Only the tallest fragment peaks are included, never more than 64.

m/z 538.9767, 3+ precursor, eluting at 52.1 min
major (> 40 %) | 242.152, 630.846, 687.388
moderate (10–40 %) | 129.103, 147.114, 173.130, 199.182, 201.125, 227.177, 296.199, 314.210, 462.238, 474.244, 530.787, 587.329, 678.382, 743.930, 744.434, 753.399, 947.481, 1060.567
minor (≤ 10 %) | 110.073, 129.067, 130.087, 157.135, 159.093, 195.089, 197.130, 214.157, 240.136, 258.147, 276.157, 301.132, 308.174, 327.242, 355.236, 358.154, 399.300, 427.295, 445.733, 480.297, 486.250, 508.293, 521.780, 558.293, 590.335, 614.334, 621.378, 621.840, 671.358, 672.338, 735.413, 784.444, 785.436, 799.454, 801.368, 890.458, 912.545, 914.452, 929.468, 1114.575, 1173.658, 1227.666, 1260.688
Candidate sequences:
  GAILSLLGHYKWEK - secure
Mods: none
Chemical formula: C77H119N19O19
Calculated mass: 1613.8930 Da
Error: +9.5 ppm
Matched intensity: 90%
Backbone bonds with an ion: 12 of 13
Protein match: Glutamate receptor 3 (GRIA3, P42263)
Species: Homo sapiens
Fragment annotation: imm H 110.073 | b2 129.067 | y1-18 129.103 | y1-17 130.087 | y1 147.114 | imm W 159.093 | internal-LS-28 173.130 | internal-GH 195.089 | internal-IL-28 199.182 | internal-LS 201.125 | a3 214.157 | internal-IL 227.177 | b3 242.152 | y2-18 258.147 | y2 276.157 | internal-ILS-18 296.199 | internal-HY 301.132 | internal-LGH 308.174 | internal-ILS 314.210 | a4 327.242 | b4 355.236 | internal-GHY 358.154 | internal-ILSL 427.295 | y6(2+) 445.733 | y3 462.238 | y7(2+) 474.244 | internal-GHYK 486.250 | y8-18(2+) 521.780 | y8(2+) 530.787 | y9(2+) 587.329 | y4 590.335 | y10-18(2+) 621.840 | y10(2+) 630.846 | y11-18(2+) 678.382 | y11(2+) 687.388 | y12-17(2+) 735.413 | y12(2+) 743.930 | y12(2+) isotope 744.434 | y5 753.399 | y6 890.458 | y7-18 929.468 | y7 947.481 | y8 1060.567 | y9 1173.658 | y10 1260.688

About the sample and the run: Taxon: Homo sapiens. Proteins were cut into peptides with trypsin. Frag. method: HCD.